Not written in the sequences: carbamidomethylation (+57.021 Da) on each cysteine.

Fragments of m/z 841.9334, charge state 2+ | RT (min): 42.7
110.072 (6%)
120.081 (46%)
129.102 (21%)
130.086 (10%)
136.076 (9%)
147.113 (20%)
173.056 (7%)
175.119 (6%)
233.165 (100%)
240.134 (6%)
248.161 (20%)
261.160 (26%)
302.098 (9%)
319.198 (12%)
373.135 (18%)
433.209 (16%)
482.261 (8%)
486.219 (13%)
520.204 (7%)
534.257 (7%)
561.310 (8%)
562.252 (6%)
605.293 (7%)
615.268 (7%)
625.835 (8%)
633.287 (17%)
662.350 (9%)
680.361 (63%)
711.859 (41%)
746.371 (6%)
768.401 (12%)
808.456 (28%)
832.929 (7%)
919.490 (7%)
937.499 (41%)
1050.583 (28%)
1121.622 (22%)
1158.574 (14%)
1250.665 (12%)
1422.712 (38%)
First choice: FIGDEAIEKPTYATK
Conf.: near certain
Mods: none; Error: -2.4 ppm; Bond coverage: 12 of 14; Protein's organism: Homo sapiens
Explained peaks: y1 147.113, y2 248.161, y3 319.198, y4 482.261, y6 680.361, y7 808.456, y8 937.499, y9 1050.583, y10 1121.622, y10²⁺ 561.310, y11 1250.665, y11²⁺ 625.835, y13 1422.712, y13²⁺ 711.859, y14²⁺ 768.401, b2 261.160, b4 433.209, b5 562.252, b6 633.287, b7 746.371, y1-H2O 129.102, y1-NH3 130.086, y6-H2O 662.350, y8-H2O 919.490, a2 233.165, a5 534.257, a6 605.293, precursor-H2O²⁺ 832.929, int(GD) 173.056, int(GDE) 302.098, int(GDEA) 373.135, imm. F 120.081, imm. Y 136.076

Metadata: The analysed material came from Homo sapiens. Conditions of this sample: material: kidney tissue; method: LC-MS/MS, Q Exactive HF. The technique used to fragment the peptides was HCD.